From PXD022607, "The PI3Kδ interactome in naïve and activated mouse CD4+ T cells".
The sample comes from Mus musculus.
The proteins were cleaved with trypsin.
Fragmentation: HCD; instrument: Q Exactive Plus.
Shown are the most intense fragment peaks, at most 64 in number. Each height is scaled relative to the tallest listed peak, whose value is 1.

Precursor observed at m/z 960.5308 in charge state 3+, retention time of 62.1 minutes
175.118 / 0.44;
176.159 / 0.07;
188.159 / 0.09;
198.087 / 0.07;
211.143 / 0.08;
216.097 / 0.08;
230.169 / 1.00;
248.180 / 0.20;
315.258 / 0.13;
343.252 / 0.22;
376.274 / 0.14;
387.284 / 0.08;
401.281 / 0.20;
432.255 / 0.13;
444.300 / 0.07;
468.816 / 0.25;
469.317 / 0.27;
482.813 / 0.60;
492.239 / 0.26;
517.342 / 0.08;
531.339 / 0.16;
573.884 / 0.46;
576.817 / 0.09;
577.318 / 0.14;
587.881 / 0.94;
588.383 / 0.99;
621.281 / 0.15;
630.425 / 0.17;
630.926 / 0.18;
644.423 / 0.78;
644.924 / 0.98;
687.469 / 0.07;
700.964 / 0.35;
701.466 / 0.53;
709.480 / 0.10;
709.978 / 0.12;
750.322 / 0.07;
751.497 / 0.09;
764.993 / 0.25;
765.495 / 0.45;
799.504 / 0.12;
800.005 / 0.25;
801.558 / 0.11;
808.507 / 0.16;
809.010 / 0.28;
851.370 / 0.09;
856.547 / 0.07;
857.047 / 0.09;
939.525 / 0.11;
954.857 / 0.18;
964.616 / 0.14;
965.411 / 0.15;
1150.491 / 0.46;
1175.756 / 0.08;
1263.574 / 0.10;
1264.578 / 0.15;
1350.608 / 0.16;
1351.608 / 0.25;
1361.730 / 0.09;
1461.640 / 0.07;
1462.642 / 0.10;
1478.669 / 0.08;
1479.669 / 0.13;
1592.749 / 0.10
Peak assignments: y1 +R at 175.118 | y4 +STE at 492.239 | y5 +E at 621.281 | y6 +E at 750.322 | y7 +T at 851.370 | y8 +N at 965.411 | y10 +GQ at 1150.491 | y11 +I at 1263.574 | y12 +S at 1350.608 | y13 +Q at 1478.669 | b1 +(+229.16)-L at 343.252 | b2 +T at 444.300 | b3 +K(+229.16) at 801.558 | b3^2 at 401.281 | b4 +Y at 964.616 | b4^2 at 482.813 | b5^2 +P at 531.339 | b6^2 +L at 587.881 | b7^2 +L at 644.423 | b8^2 +L at 700.964 | b9^2 +Q at 764.993 | b10^2 +S at 808.507 | y13-NH3 at 1461.640 | b10-H2O^2 at 799.504 | a1 at 315.258 | int(QS-H2O) at 198.087 | int(PL) at 211.143 | int(QS) at 216.097 | tag ion at 230.169 | b6^2 isotope at 588.383 | b7^2 isotope at 644.924 | b8^2 isotope at 701.466 | b9^2 isotope at 765.495 | b10-H2O^2 isotope at 800.005 | b10^2 isotope at 809.010 | y11 isotope at 1264.578 | y12 isotope at 1351.608 | y13-NH3 isotope at 1462.642 | y13 isotope at 1479.669
First choice: (+229.16)-LTK(+229.16)YPLLLQSIGQNTEESTER via the M+1 peak, good
PTMs: a TMT 6/10/11-plex tag on the N-terminus and a TMT 6/10/11-plex tag on K3; Monoisotopic mass: 2877.5853 Da; Matched intensity: 77%; Organism: Mus musculus; Measured neutral mass: 2878.571 Da (M+1 peak); Order not fixed by the main ion series: G12-Q13, S18-E20